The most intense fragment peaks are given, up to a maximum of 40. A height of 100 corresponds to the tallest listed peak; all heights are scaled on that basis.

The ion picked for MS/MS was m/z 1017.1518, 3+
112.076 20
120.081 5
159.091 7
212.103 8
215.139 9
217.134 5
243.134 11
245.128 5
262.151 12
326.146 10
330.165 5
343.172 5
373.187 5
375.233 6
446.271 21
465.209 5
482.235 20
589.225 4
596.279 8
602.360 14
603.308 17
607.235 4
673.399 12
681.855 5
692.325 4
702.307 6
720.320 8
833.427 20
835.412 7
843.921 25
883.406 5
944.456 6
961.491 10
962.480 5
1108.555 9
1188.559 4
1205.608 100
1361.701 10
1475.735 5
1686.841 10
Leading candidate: IESEGGFIETWNPNNK[Formyl]PFQC[Carbamidomethyl]AGVALSR - 90%
Modified residues: formylation on K16 and carbamidomethylation on C20; Calculated monoisotopic mass: 3048.4400 Da; Error: -2.1 ppm; Bond coverage: 15 of 26; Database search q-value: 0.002; Precursor neutral mass: 3048.434 Da; Stretches of unproven order: I1-E2, E4-F7, I8-N12, P13-N14, G22-V23, S26-R27
Annotation:
112.076 20 unknown
120.081 5 Imm-F
159.091 7 Imm-W
212.103 8 NP internal
215.139 9 a2
217.134 5 PF-CO internal
243.134 11 b2
245.128 5 PF internal
262.151 12 y2
326.146 10 NPN internal
330.165 5 b3
343.172 5 unknown
373.187 5 PFQ internal
375.233 6 y3
446.271 21 y4
465.209 5 unknown
482.235 20 PNNK[Formyl] internal
589.225 4 unknown
596.279 8 unknown
602.360 14 y6
603.308 17 y11^2+
607.235 4 unknown
673.399 12 y7
681.855 5 unknown
692.325 4 a7
702.307 6 b7-H2O
720.320 8 b7
833.427 20 y8
835.412 7 y15-NH3^2+
843.921 25 y15^2+
883.406 5 unknown
944.456 6 y9-NH3
961.491 10 y9
962.480 5 unknown
1108.555 9 y10
1188.559 4 unknown
1205.608 100 y11
1361.701 10 y12
1475.735 5 y13
1686.841 10 y15

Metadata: The sample: organism: Glycine max; material: soybean protein isolate; extract: alkaline extraction, acid precipitation, soluble at pH 7.2, ultrafiltration 3 kDa. The protease here was trypsin. The instrument was Orbitrap Exploris 480, and the fragmentation method was HCD.